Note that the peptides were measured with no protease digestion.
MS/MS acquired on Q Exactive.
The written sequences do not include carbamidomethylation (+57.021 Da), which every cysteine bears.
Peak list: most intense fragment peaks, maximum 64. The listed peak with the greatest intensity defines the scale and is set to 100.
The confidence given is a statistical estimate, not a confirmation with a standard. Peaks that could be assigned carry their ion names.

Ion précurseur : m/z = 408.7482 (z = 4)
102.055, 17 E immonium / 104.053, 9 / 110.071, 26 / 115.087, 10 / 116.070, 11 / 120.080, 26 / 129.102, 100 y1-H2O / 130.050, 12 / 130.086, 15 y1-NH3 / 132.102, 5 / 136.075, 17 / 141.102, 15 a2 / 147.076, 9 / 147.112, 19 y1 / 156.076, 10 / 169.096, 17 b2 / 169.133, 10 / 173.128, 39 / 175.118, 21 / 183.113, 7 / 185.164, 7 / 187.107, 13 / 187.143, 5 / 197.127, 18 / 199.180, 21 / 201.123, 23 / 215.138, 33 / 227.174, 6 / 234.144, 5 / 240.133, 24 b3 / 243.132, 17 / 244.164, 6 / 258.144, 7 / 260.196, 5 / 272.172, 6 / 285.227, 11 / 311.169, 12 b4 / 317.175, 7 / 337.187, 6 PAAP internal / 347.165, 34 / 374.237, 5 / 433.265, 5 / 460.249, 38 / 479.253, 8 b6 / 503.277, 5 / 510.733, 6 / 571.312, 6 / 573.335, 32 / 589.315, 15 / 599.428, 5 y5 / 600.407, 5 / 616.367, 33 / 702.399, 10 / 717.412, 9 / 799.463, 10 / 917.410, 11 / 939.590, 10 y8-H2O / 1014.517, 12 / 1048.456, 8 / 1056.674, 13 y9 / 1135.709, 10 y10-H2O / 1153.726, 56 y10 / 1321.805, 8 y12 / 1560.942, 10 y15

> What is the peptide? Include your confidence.
APAAPAPVEKTPVKKK
Match probability: 0.90

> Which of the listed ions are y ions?
y1, y5, y9, y10, y12 and y15.